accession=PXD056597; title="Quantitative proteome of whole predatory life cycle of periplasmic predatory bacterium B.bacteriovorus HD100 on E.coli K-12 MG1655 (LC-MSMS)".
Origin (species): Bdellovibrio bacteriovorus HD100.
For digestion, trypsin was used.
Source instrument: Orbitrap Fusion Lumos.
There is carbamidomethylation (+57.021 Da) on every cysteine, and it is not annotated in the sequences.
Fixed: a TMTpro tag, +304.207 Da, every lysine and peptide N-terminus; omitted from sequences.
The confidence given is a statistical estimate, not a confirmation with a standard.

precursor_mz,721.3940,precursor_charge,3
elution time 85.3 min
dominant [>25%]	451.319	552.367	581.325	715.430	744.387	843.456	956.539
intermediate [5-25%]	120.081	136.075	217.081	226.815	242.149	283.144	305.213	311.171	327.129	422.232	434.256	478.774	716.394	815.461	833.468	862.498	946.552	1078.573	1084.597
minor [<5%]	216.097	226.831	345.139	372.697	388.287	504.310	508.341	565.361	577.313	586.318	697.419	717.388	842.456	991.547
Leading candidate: EFYVLQSEFYTK, probability 0.99
Matched intensity: 86%
Bonds covered: 11 of 11
Residues whose order the peaks leave open: none
What each peak is:
imm(F) 120.081
imm(Y) 136.075
internal-QS 216.097
internal-SE 217.081
internal-LQ 242.149
tag ion 305.213
internal-QSE-H2O 327.129
internal-QSE 345.139
b1 434.256
y1 451.319
y2 552.367
b2 581.325
y3-H2O 697.419
y3 715.430
a3 716.394
b3 744.387
a4 815.461
b4 843.456
y4 862.498
b5 956.539
y5 991.547
y6 1078.573
b6 1084.597